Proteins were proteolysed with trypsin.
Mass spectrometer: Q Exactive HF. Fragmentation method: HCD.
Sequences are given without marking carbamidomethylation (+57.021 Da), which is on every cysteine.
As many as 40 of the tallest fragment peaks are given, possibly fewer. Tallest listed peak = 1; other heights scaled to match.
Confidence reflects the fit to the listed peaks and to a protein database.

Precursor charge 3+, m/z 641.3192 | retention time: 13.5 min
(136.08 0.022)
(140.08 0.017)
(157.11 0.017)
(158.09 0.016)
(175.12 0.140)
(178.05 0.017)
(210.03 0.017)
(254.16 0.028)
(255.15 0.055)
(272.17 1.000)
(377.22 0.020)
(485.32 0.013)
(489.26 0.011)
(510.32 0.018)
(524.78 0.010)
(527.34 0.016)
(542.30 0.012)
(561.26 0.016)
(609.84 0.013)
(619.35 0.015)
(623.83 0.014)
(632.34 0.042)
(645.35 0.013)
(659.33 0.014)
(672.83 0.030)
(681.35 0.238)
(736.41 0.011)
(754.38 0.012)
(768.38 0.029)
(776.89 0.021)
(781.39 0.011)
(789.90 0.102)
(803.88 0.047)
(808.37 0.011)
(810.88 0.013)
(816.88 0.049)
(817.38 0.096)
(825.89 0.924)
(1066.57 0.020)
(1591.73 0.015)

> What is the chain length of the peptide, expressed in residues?
Residues: 17.

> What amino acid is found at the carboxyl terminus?
Residue: arginine (R).

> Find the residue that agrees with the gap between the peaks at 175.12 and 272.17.
Gap 97.05: proline (P), residue mass 97.05.

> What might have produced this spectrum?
{"RITRPETGTAYDSSDPR": "99%"}

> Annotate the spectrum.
{"136.08": "Y immonium", "157.11": "y1-H2O", "158.09": "y1-NH3", "175.12": "y1", "254.16": "y2-H2O", "255.15": "y2-NH3", "272.17": "y2", "377.22": "b6²⁺", "510.32": "b4-NH3", "527.34": "b4", "542.30": "b10²⁺", "561.26": "y5", "623.83": "b11²⁺", "672.83": "b12-NH3²⁺", "681.35": "b12²⁺", "736.41": "b6-NH3", "768.38": "b14²⁺", "816.88": "b15-H2O²⁺", "817.38": "b15-NH3²⁺", "825.89": "b15²⁺", "1066.57": "b10-NH3"}